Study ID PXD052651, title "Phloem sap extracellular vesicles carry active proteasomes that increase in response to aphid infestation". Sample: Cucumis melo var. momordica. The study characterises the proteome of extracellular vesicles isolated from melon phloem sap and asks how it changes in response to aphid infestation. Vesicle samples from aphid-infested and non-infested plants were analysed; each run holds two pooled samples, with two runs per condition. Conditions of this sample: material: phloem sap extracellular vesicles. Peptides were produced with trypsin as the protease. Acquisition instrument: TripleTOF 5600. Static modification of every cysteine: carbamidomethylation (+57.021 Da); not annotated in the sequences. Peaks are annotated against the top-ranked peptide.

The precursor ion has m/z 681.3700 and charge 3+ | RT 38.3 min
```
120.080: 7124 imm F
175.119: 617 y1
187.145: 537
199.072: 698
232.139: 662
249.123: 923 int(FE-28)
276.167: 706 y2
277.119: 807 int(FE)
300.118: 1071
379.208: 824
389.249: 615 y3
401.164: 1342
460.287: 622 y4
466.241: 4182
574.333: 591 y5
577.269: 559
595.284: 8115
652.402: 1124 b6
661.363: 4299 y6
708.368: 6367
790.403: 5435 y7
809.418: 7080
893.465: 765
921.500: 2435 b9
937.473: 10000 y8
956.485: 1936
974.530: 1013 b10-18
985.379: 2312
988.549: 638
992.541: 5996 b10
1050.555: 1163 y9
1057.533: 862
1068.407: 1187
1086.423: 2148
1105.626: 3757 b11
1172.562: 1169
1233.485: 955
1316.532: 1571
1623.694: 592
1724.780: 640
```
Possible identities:
1. VPLLQTPDGAIFESNAITR - 99%
Chemical formula: C91H148N24O29
Theoretical neutral mass: 2041.0844 Da
Error: +1.8 ppm
Residues the ladder does not order: V1-T6, P7-G9